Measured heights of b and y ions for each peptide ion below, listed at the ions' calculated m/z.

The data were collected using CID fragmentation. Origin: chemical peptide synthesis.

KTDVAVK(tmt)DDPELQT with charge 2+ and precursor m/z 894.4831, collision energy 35
345.177,4 b3
444.245,2 b4
486.308,2 b7(2+)
515.282,3 b5
543.821,11 b8(2+)
587.304,8 y5
601.335,100 b9(2+)
614.351,3 b6
702.330,1 y6
714.383,17 b11(2+)
770.925,15 b12(2+)
779.912,3 y12(2+)
834.954,34 b13(2+)
971.609,1 b7
1086.636,9 b8
1174.615,2 y8
1201.663,26 b9
1344.721,1 y10
1443.789,1 y11
1540.842,1 b12

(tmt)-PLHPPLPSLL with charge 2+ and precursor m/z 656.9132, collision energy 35
245.186,2 y2
429.271,26 y4
440.307,10 b2
442.781,18 b6(2+)
491.308,4 b7(2+)
534.824,8 b8(2+)
542.355,2 y5
577.366,100 b3
591.366,34 b9(2+)
639.408,7 y6
674.419,2 b4
736.460,61 y7
873.519,1 y8
884.556,38 b6
986.603,2 y9

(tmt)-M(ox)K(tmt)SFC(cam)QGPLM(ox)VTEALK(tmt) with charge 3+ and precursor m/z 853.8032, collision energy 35
367.735,18 b2(2+)
376.276,45 y1
377.206,9 b1
489.360,36 y2
560.397,36 y3
628.830,18 b6(2+)
652.378,9 y10(2+)
657.341,27 b7(2+)
689.440,27 y4
716.408,18 y11(2+)
762.409,27 b9(2+)
790.487,91 y5
796.423,9 y12(2+)
821.496,100 b3
835.927,91 b10(2+)
885.461,36 b11(2+)
889.556,45 y6
935.985,27 b12(2+)
968.564,27 b4
1000.506,27 b13(2+)
1036.025,18 b14(2+)
1036.591,36 y7
1092.102,18 y15(2+)
1256.653,9 b6
1313.675,9 b7

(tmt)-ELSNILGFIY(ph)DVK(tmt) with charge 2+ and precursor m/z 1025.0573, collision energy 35
359.213,16 b1
376.276,46 y1
472.297,18 b2
475.344,81 y2
559.329,12 b3
590.371,10 y3
632.333,27 y8(2+)
673.372,47 b4
688.875,2 y9(2+)
745.896,81 y10(2+)
786.456,73 b5
789.413,8 y11(2+)
833.401,25 y4
845.955,7 y12(2+)
899.540,93 b6
946.485,50 y5
956.561,41 b7
1093.553,22 y6
1103.630,32 b8
1150.575,100 y7
1216.714,27 b9
1263.659,50 y8
1376.743,16 y9
1459.744,9 b10
1490.786,12 y10
1574.771,54 b11
1577.818,19 y11
1673.839,22 b12
1690.902,9 y12

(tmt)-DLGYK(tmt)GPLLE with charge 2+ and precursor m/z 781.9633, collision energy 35
345.197,14 b1
458.281,6 b2
471.281,2 y4
515.303,6 b3
518.316,19 b5(2+)
546.826,16 b6(2+)
595.353,11 b7(2+)
651.895,100 b8(2+)
678.366,9 b4
708.437,100 b9(2+)
885.561,12 y6
1035.624,7 b5
1048.624,5 y7
1092.645,5 b6
1105.646,12 y8
1218.729,12 y9
1302.782,1 b8

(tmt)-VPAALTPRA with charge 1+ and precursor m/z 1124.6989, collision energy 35
329.239,13 b1
343.209,4 y3
426.291,6 b2
444.257,2 y4
497.328,12 b3
557.341,5 y5
568.366,35 b4
628.378,5 y6
681.450,64 b5
699.415,3 y7
782.497,100 b6
796.468,23 y8
879.550,3 b7
1035.651,94 b8